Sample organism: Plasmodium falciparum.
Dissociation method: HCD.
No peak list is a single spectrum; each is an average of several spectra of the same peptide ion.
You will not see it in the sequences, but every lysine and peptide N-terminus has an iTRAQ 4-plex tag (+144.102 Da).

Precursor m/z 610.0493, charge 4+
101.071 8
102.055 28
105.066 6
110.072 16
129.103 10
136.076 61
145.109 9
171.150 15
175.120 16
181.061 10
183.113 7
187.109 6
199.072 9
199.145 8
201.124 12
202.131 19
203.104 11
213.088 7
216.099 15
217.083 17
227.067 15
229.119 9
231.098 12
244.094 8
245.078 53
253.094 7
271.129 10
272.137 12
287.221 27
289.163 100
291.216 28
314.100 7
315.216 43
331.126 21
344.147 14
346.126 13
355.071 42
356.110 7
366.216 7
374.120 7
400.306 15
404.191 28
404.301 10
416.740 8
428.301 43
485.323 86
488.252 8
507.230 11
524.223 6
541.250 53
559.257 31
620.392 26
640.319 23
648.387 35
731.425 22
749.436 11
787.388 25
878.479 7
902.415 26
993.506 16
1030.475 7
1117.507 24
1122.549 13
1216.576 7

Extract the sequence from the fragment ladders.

The precursor, m/z 610.0493 with charge state 4+, has neutral mass 2436.168 Da.

Starting from water plus a proton (19.018), the y series reads from the C-terminus:
y1 175.120: +156.102 = R
y2 289.163: +114.043 = N
y3 404.191: +115.028 = D
y4 541.250: +137.059 = H
y5 640.319: +99.069 = V
y6 787.388: +147.069 = F
y7 902.415: +115.027 = D
y8 1030.475: +128.060 = Q
y9 1117.507: +87.032 = S
y10 1216.576: +99.069 = V
Last y ion to MH+: 1220.60 = an open gap

b ions read from the N-terminal end; the starting point is a proton (1.007):
b1 202.131: +201.124 = G with the terminal +144.10
b2 315.216: +113.085 = L/I
b3 428.301: +113.085 = L/I
b4 485.323: +57.022 = G
b5 648.387: +163.064 = Y
b6 749.436: +101.049 = T
b7 878.479: +129.043 = E
b8 993.506: +115.027 = D
b9 1122.549: +129.043 = E

b 1122.549 plus y 1216.576 differs from the neutral mass plus two protons by 99.06 = V

The matched peptide reads GILGYTEDEVVSQDFVHDNR and has a calculated mass of 2436.168 Da. The masses do not tell L from I, so that choice is not read from the ladders.

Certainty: 99%
Fragment assignments: immonium Q 101.071; immonium E 102.055; immonium H 110.072; immonium Y 136.076; cleaved tag 145.109; int. VV-CO 171.150; y1 175.120; int. VS 187.109; int. VV 199.145; int. EV-CO 201.124; b1 202.131; int. TE-CO 203.104; int. TE-H2O 213.088; int. SQ 216.099; int. ED-CO 217.083; int. ED-H2O 227.067; int. EV 229.119; int. TE 231.098; int. QD 244.094; int. ED 245.078; int. HD 253.094; y4 2+ 271.129; y2-NH3 272.137; a2 287.221; y2 289.163; b2 315.216; int. SQD 331.126; int. DEV 344.147; int. TED 346.126; int. EDE-H2O 356.110; int. EDE 374.120; a3 400.306; y3 404.191; b3 428.301; b4 485.323; y8-NH3 2+ 507.230; y4-NH3 524.223; y4 541.250; y9 2+ 559.257; a5 620.392; y5 640.319; b5 648.387; b6-H2O 731.425; b6 749.436; y6 787.388; b7 878.479; y7 902.415; b8 993.506; y8 1030.475; y9 1117.507; b9 1122.549; y10 1216.576